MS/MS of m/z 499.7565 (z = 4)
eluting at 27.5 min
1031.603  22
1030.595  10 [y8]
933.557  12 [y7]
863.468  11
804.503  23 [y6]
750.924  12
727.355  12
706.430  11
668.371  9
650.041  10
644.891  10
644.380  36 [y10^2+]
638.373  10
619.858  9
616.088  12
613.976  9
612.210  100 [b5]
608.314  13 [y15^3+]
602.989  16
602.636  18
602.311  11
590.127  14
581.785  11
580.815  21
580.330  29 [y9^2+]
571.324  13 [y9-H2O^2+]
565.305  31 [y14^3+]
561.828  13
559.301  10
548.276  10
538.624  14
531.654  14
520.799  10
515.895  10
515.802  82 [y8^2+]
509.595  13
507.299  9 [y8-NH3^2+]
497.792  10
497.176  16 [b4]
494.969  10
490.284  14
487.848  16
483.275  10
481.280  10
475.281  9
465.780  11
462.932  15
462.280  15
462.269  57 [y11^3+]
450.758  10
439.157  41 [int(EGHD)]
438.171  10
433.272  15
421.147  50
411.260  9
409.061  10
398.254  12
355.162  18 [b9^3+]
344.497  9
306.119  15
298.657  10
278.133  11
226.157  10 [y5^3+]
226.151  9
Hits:
1. (ac)-MEGHDPKEPEQLRKLF (prob. 99%)
Cleavages seen: 10 of 15 | Neutral mass: 1994.997 Da

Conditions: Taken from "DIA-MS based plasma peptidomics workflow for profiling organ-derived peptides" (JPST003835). The sample analysed here came from Mus musculus. Conditions of this sample: material: kidney; extract: endogenous peptide extract. Data were acquired on peptides that had not been treated with a protease. Measurements were performed with timsTOF HT as the instrument.